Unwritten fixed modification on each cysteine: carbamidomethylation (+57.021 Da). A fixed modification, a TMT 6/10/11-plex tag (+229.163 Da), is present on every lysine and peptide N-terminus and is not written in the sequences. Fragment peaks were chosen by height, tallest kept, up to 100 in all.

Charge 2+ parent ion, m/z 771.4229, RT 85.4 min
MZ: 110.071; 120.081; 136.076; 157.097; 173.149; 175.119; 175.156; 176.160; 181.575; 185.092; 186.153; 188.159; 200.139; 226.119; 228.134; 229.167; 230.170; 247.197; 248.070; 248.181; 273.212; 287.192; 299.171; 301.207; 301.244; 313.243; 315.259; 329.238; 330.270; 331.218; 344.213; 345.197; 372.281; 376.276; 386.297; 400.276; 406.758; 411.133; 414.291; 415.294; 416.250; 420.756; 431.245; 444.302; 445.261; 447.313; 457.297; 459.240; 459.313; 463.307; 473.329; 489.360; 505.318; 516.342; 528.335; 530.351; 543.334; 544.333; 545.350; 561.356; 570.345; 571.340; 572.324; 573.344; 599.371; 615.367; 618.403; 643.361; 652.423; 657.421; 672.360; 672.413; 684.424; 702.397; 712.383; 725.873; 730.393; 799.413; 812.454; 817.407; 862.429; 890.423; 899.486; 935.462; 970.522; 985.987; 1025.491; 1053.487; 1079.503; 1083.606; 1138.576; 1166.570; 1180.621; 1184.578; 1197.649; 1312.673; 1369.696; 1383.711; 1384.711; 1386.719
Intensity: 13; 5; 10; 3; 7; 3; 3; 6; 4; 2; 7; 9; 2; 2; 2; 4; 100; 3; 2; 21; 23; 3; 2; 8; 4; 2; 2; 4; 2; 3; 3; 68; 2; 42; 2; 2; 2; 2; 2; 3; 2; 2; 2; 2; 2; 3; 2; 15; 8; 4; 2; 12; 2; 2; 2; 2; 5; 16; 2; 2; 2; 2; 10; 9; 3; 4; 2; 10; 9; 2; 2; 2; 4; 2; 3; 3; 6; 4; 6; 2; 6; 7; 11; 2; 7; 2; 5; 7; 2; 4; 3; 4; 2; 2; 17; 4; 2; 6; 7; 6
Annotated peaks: 376.276 = y1, 489.360 = y2, 652.423 = y3, 812.454 = y4, 899.486 = y5, 970.522 = y6, 1083.606 = y7, 1197.649 = y8, 345.197 = b1, 459.240 = b2, 572.324 = b3, 643.361 = b4, 730.393 = b5, 890.423 = b6, 1053.487 = b7, 1166.570 = b8, 1180.621 = y8-NH3, 712.383 = b5-H2O, 431.245 = a2, 544.333 = a3, 615.367 = a4, 702.397 = a5, 862.429 = a6, 1025.491 = a7, 1138.576 = a8, 200.139 = internal NL-CO, 228.134 = internal NL, 248.070 = internal SC, 299.171 = internal NLA, 411.133 = internal SCY, 136.076 = imm. Y, 230.170 = intact tag
Rank 1: N[+0.9840]NLASCYLK
Estimated confidence: very strong, 99%
Could also be: none close
PTMs: deamidation on N1 | Molecular formula: C62[13C]8H114N14[15N]2O20S | Mass error: -0.8 ppm | Explained intensity: 59% | Cleavages seen: 8 of 8 | Order not fixed by the main ion series: none

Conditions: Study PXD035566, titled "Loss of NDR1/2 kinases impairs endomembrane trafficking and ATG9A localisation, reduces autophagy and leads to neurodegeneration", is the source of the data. Sample organism: Mus musculus. The sample: strain: C57BL/6J background; material: hippocampus; time: postnatal day 20; extract: total proteome (phospho-enrichment flow-through), high-pH reversed-phase fraction; tmt mix: 5 control and 5 Ndr1/2 double knockout hippocampi; fraction: high-pH fraction 4. Peptides were generated by digestion with trypsin. The spectra come from Orbitrap Eclipse, and fragmentation was by HCD.